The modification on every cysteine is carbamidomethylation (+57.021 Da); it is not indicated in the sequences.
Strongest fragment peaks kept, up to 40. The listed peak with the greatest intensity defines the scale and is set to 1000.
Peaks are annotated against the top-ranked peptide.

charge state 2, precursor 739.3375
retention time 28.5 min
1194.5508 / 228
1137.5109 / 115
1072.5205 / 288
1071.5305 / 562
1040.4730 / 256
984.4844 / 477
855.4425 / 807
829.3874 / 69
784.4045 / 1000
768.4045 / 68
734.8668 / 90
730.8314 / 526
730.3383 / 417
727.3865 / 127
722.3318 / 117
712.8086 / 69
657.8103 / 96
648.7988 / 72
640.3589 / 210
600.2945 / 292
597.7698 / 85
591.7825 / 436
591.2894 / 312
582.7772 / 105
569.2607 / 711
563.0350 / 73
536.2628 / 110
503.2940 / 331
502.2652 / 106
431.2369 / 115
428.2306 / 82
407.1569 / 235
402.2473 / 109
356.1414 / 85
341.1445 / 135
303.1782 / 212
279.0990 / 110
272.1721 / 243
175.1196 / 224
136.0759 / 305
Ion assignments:
- y1 +R, 175.1196
- y2 +Q, 303.1782
- y3 +V, 402.2473
- y4 +T, 503.2940
- y5 +H, 640.3589
- y6 +S, 727.3865
- y7 +G, 784.4045
- y8 +A, 855.4425
- y8^2, 428.2306
- y9 +E, 984.4844
- y10 +S, 1071.5305
- y10^2, 536.2628
- y11^2 +Q, 600.2945
- y12^2 +N[+0.9840], 657.8103
- b2 +YN[+0.9840], 279.0990
- b3 +Q, 407.1569
- y11-18^2, 591.2894
- y11-17^2, 591.7825
- y12-18^2, 648.7988
- prec-18^2, 730.3383
- prec-17^2, 730.8314
- immonium Y, 136.0759
Interpretation: YN[+0.9840]QSEAGSHTVQR
Estimated confidence: 0.99
PTMs: deamidation on N2; Monoisotopic mass: 1476.6593 Da; Precursor error: +0.8 ppm; Intensity explained: 70%; Bond coverage: 12 of 12

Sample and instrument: Taxonomy: Homo sapiens. Fragmentation mode: HCD.